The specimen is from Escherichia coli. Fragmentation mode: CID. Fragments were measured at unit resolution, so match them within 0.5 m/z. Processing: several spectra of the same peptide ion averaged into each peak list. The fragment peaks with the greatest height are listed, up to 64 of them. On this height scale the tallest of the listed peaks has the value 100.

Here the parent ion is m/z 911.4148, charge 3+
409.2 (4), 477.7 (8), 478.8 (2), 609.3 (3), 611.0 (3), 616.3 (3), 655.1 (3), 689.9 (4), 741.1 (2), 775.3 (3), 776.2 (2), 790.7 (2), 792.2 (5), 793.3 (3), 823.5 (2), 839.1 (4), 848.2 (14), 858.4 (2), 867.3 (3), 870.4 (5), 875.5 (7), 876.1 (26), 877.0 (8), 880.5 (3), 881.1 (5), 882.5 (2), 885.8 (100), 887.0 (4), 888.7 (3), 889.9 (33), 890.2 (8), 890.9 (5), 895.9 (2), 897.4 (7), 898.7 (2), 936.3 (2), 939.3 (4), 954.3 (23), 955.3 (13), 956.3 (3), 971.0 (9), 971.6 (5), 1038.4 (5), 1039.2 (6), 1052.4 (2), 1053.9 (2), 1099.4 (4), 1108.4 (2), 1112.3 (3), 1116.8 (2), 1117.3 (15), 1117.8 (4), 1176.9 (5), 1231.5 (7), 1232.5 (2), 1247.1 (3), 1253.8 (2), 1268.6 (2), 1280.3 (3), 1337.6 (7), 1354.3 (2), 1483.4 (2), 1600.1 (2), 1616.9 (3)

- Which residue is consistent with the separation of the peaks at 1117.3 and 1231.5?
  That is a gap of 114.2, so it matches asparagine (N) (residue mass 114.0).

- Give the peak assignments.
  889.9 [b16++], 954.3 [y8], 1117.3 [y9], 848.2 [y14++], 955.3 [y8 13C], 971.0 [y16++], 477.7 [y8++], 1231.5 [y10], 897.4 [y15++], 1038.4 [b10], 792.2 [b8], 939.3 [b9], 409.2 [y3], 1099.4 [y9-H2O], 616.3 [y10++], 775.3 [b8-NH3], 609.3 [y5], 793.3 [b8 13C], 1052.4 [y17++], 790.7 [y13++], 1232.5 [y10 13C], 1116.8 [y18++], 776.2 [b8-NH3 13C]

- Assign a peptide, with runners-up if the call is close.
  GGGNTIEYFVNTTFNYPTM[Oxidation]AEAYR
How sure: 99%

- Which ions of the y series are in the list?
  y3, y5, y8, y9, y10, y13, y14, y15, y16, y17 and y18.